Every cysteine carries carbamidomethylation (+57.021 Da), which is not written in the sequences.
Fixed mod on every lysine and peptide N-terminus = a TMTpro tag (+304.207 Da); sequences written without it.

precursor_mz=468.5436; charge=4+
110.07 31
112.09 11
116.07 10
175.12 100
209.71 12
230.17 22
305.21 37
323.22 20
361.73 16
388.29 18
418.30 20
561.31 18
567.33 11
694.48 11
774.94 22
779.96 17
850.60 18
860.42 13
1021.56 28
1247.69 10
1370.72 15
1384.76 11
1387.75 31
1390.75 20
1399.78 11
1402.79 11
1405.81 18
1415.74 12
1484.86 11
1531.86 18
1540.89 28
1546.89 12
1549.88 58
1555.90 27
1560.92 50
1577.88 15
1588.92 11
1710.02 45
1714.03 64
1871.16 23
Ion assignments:
imm(R-NH3) 112.09
y1 175.12
tag ion 305.21
y3²⁺ 361.73
b1 418.30
b2 850.60
y6 1021.56
p 1871.16
Best hit: LKPSDKDR, 0.99
Molecular formula: C64[13C]21H146N16[15N]6O23; Calculated mass: 1870.1458 Da; Mass error: -0.3 ppm; Bond coverage: 4 of 7; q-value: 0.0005

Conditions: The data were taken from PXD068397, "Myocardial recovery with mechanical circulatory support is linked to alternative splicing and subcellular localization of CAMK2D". The material is from Homo sapiens. Proteins were cut into peptides with trypsin. What were the spectra measured on? Q Exactive HF-X. Fragment peaks have been charge-reduced to 1+ wherever their charge could be determined.